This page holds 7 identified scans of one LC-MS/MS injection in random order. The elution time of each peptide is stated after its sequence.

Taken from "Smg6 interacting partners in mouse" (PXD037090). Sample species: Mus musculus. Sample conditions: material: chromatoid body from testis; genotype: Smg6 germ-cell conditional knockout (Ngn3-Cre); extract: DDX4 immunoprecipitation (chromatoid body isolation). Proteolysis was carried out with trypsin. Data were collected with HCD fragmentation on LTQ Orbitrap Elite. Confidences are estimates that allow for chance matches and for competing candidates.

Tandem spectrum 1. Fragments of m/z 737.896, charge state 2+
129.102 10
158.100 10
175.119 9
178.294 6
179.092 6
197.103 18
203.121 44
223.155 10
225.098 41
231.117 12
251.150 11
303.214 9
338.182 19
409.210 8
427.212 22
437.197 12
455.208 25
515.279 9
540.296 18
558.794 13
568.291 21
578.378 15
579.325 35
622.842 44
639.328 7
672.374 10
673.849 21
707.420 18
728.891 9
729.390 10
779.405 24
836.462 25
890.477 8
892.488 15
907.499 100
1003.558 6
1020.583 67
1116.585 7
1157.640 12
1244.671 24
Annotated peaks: 303.214: y2 +RK; 578.378: y4 +FK; 707.420: y5 +E; 836.462: y6 +E; 907.499: y7 +A; 1020.583: y8 +L; 1157.640: y9 +H; 579.325: y9++; 1244.671: y10 +S; 622.842: y10++; 672.374: y11++ +V; 231.117: b2 +MV; 455.208: b4 +SH; 568.291: b5 +L; 639.328: b6 +A; 129.102: y1-H2O; 890.477: y7-NH3; 1003.558: y8-NH3; 437.197: b4-H2O; 203.121: a2; 427.212: a4; 540.296: a5; 728.891: precursor-H2O++; 197.103: SH-CO internal; 223.155: HL-CO internal; 225.098: SH internal; 251.150: HL internal; 338.182: SHL internal; 729.390: precursor-H2O++ iso1
Possible sequences:
1) MVSHLAEEFKRK (confident, 99%)
Elution time: 10.2 minutes

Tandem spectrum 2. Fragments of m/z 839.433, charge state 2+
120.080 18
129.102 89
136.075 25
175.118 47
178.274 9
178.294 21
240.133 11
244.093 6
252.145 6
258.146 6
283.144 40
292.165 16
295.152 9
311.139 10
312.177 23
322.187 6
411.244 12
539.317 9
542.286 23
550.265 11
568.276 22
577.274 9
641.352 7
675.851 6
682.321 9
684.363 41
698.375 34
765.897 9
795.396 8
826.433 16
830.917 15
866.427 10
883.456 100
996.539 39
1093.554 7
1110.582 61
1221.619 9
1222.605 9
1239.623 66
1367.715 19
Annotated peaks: 175.118: y1 +R; 312.177: y2 +H; 411.244: y3 +V; 542.286: y4 +M; 641.352: y5 +V; 698.375: y6 +G; 826.433: y7 +Q; 883.456: y8 +G; 996.539: y9 +L; 1110.582: y10 +N; 1239.623: y11 +E; 1367.715: y12 +K; 684.363: y12++; 765.897: y13++ +Y; 311.139: b2 +FY; 568.276: b4 +KE; 682.321: b5 +N; 795.396: b6 +L; 295.152: y2-NH3; 866.427: y8-NH3; 1093.554: y10-NH3; 1221.619: y11-H2O; 1222.605: y11-NH3; 675.851: y12-NH3++; 550.265: b4-H2O; 283.144: a2; 830.917: precursor-NH3++; 240.133: KE-H2O internal; 244.093: EN internal; 258.146: KE internal; 292.165: YK internal; 120.080: imm. F; 136.075: imm. Y
Possible sequences:
1) FYKENLGQGVMVHR (confident, 99%)
Elution time: 13.4 minutes

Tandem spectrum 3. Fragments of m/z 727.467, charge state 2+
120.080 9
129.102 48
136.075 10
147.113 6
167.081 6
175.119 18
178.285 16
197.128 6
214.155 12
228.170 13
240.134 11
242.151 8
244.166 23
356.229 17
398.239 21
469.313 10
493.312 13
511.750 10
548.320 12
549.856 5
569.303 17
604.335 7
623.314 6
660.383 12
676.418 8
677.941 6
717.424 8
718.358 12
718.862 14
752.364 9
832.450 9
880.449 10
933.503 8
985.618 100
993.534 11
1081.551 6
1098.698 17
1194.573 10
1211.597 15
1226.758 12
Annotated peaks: 175.119: y1 +R; 548.320: y4 +PYL; 676.418: y5 +K; 985.618: y8 +PLV; 493.312: y8++; 1098.698: y9 +L; 549.856: y9++; 1226.758: y10 +Q; 228.170: b2 +VK; 356.229: b3 +Q; 469.313: b4 +L; 214.155: QL-CO internal; 242.151: QL internal; 136.075: imm. Y
Possible sequences:
1) VKQLPLVKPYLR (confident, 99%)
Elution time: 15.3 minutes

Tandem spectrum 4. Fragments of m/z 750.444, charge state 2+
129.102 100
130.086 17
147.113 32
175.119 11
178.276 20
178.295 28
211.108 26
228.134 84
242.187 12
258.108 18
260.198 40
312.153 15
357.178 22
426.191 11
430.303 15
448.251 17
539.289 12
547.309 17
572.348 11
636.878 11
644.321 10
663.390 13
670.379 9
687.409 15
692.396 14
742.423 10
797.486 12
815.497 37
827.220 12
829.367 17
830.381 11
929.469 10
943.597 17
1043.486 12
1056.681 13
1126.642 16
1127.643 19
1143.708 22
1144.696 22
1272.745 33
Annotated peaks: 147.113: y1 +K; 260.198: y2 +L; 430.303: y4 +GL; 687.409: y6 +QE; 815.497: y7 +K; 943.597: y8 +K; 1056.681: y9 +L; 1143.708: y10 +S; 1272.745: y11 +E; 636.878: y11++; 228.134: b2 +VQ; 357.178: b3 +E; 129.102: y1-H2O; 130.086: y1-NH3; 242.187: y2-H2O; 670.379: y6-NH3; 797.486: y7-H2O; 692.396: y12-NH3++; 211.108: b2-NH3; 426.191: b4-H2O; 539.289: b5-H2O; 258.108: QE internal
Possible sequences:
1) VQESLKKQEGLLK (confident, 99%)
Elution time: 10.2 minutes

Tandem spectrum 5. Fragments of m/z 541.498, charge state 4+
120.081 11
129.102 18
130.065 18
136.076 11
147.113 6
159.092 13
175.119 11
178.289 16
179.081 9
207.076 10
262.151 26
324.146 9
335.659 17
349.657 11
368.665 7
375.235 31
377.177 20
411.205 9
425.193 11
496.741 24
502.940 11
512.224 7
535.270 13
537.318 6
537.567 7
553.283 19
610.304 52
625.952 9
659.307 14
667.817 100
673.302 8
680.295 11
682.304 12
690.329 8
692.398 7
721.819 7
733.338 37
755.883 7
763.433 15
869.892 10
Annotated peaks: 175.119: y1 +R; 262.151: y2 +S; 375.235: y3 +I; 535.270: y4 +C[Carbamidomethyl]; 496.741: y7++ +RDW; 553.283: y8++ +I; 610.304: y9++ +N; 667.817: y10++ +D; 733.338: y11++ +M; 869.892: y13++ +SW; 625.952: y14+++ +H; 425.193: b3 +TWH; 512.224: b4 +S; 349.657: b5++ +W; 721.819: b11++; 659.307: y10-NH3++; 680.295: b5-H2O; 324.146: WH internal; 159.092: imm. W
Possible sequences:
1) TWHSWMDNIRDWC[Carbamidomethyl]ISR (confident, 99%)
Elution time: 25.9 minutes

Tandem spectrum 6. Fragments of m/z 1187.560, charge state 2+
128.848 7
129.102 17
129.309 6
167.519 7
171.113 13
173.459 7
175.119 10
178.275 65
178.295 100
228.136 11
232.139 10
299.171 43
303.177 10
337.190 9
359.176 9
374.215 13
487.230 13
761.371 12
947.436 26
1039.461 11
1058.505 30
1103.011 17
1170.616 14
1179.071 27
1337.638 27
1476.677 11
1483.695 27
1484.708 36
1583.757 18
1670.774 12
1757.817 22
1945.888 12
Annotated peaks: 175.119: y1 +R; 232.139: y2 +G; 303.177: y3 +A; 374.215: y4 +A; 761.371: y7 +NC[Carbamidomethyl]I; 947.436: y9 +GE; 1483.695: y13; 171.113: b2 +AV; 299.171: b3 +Q; 487.230: b5 +MG; 1484.708: b14; 1058.505: y10-NH3; 359.176: VQM internal
Possible sequences:
1) AVQMGMSSVFFNKGENC[Carbamidomethyl]IAAGR (confident, 99%)
Elution time: 22.4 minutes

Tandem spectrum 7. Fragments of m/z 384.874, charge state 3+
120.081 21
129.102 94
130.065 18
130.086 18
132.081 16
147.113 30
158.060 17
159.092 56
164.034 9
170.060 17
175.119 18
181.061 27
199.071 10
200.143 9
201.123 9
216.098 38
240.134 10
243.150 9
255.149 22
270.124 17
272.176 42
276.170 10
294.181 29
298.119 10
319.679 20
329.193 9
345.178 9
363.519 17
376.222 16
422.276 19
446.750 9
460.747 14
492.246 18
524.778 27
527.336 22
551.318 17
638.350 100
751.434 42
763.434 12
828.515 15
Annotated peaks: 147.113: y1 +K; 294.181: y2 +F; 422.276: y3 +K; 551.318: y4 +E; 638.350: y5 +S; 319.679: y5++; 751.434: y6 +L; 376.222: y6++; 216.098: b2 +SQ; 129.102: y1-H2O; 130.086: y1-NH3; 276.170: y2-H2O; 460.747: y7-NH3++; 524.778: y8-NH3++; 199.071: b2-NH3; 201.123: LS internal; 345.178: SEK internal; 492.246: SEKF internal; 120.081: imm. F; 159.092: imm. W
Possible sequences:
1) SQWLSEKFK (confident, 99%)
Elution time: 14.9 minutes